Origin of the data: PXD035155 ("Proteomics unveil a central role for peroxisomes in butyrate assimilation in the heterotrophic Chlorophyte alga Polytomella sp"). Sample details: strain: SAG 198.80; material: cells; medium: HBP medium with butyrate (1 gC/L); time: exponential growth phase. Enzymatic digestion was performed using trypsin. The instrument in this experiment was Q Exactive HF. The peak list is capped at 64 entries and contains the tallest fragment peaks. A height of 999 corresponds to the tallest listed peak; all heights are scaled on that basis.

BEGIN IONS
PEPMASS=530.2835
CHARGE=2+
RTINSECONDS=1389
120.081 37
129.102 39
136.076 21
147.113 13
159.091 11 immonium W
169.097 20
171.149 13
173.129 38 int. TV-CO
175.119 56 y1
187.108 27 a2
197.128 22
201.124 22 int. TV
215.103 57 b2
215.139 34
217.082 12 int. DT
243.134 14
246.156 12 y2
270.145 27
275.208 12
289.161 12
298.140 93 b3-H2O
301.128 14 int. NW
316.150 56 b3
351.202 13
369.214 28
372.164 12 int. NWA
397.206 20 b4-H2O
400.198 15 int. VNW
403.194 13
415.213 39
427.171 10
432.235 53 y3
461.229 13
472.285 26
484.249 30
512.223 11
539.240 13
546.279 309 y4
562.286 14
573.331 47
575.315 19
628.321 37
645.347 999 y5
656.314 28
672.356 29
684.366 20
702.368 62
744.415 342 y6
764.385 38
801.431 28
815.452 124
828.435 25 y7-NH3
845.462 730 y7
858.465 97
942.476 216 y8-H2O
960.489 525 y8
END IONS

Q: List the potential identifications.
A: VDTVVNWAR
Reliability: 0.99
Other contenders: n/a

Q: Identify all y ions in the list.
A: y1, y2, y3, y4, y5, y6, y7 and y8.

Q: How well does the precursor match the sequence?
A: The theoretical value, m/z 530.2827, yields a relative error of +1.5 ppm.